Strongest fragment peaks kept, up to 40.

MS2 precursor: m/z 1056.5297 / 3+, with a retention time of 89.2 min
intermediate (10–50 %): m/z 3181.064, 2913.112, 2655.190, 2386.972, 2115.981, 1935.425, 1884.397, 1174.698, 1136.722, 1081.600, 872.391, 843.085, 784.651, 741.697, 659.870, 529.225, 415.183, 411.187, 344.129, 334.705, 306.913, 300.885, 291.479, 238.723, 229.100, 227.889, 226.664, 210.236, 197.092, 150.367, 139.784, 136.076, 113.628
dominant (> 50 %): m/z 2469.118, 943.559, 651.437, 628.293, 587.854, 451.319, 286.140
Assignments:
136.08: imm(Y)
197.09: b2-18
286.14: b3
344.13: int(PMD)
411.19: int(SEPP)
415.18: b4
451.32: y1
529.23: b5
587.85: y8^2
628.29: b6
651.44: y3
1174.70: y8
Sequence: [Acetyl]-TAAENVCYTLINVPMDSEPPSEISLK[TMTpro] (90%)
Modified residues: acetylation on the N-terminus and a TMTpro tag on K26
Error: -2.1 ppm
Matched intensity: 44%
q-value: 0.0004
Source protein: Coatomer subunit beta (COPB1, P53618)
Organism: Homo sapiens
Observed mass: 3166.567 Da
Residues whose order the peaks leave open: T1-A3, C7-E18, P19-I23, S24-L25

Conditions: organism=Homo sapiens. The peptides come from proteins digested with trypsin. Fragmentation by HCD; spectra measured on Orbitrap Exploris 480.